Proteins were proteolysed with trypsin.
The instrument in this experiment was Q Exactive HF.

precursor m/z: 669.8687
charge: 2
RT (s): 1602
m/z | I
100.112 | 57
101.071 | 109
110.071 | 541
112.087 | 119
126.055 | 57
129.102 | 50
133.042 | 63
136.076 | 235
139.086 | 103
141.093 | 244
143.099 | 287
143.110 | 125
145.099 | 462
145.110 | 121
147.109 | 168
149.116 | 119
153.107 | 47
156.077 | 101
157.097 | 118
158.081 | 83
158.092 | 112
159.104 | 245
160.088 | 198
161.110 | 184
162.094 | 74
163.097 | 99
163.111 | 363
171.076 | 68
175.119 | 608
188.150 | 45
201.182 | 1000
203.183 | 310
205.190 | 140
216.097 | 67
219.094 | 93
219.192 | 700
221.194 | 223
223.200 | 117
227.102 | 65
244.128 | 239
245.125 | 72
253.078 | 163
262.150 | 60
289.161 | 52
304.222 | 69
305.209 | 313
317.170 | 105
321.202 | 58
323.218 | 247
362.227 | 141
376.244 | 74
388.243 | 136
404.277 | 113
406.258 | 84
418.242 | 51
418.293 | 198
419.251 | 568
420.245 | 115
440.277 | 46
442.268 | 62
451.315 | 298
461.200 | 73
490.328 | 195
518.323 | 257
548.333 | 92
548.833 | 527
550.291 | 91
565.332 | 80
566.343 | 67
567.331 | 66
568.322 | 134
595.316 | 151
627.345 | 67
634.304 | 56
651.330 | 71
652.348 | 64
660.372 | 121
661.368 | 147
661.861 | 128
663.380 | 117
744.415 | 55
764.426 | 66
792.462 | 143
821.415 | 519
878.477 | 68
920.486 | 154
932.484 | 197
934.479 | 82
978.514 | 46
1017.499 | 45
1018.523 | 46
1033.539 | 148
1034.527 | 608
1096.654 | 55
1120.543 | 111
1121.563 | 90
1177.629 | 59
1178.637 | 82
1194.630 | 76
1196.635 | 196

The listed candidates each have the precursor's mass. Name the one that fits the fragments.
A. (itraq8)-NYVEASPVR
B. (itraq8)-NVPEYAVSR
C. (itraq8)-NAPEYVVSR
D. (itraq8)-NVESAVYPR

B.

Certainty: confident, 98%
Annotation:
  112.09 immonium R-NH3
  136.08 immonium Y
  158.09 y1-NH3
  175.12 y1
  245.13 y2-NH3
  262.15 y2
  289.16 y5-H2O²⁺
  305.21 intact tag
  419.25 b1
  490.33 a2
  518.32 b2
  595.32 y5
  744.42 b4
  821.42 y7
  920.49 y8
  978.51 b6